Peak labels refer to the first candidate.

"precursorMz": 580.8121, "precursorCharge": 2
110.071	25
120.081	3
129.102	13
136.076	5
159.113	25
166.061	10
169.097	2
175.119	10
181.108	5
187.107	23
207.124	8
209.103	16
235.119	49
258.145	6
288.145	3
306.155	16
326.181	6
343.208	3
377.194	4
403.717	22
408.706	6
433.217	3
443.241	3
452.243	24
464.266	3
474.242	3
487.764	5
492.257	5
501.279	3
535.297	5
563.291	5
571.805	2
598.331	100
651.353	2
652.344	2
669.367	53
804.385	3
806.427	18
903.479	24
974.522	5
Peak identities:
175.119: y1 +R
343.208: y3 +PA
501.279: y5 +AS
598.331: y6 +P
669.367: y7 +A
806.427: y8 +H
403.717: y8 2+
903.479: y9 +P
452.243: y9 2+
974.522: y10 +A
487.764: y10 2+
187.107: b2 +SV
258.145: b3 +A
492.257: b5 +PH
563.291: b6 +A
326.181: y3-NH3
651.353: y7-H2O
652.344: y7-NH3
443.241: y9-H2O 2+
169.097: b2-H2O
474.242: b5-H2O
159.113: a2
535.297: a6
571.805: precursor-H2O 2+
181.108: internal HA-CO
207.124: internal PH-CO
209.103: internal HA
235.119: internal PH
306.155: internal APH
377.194: internal APHA
110.071: Imm-H
First choice: SVAPHAPASPAR - 99%
Formula: C50H81N17O15; Theoretical neutral mass: 1159.6098 Da; Intensity explained: 91%; Bond coverage: 8 of 11; Measured neutral mass: 1159.610 Da; Order not fixed by the main ion series: S1-V2, A8-S9, P10-A11

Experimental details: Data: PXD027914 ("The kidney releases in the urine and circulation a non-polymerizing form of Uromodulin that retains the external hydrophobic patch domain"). The sample originates from Homo sapiens. Enzyme used for proteolysis: trypsin. Fragmentation mode: HCD.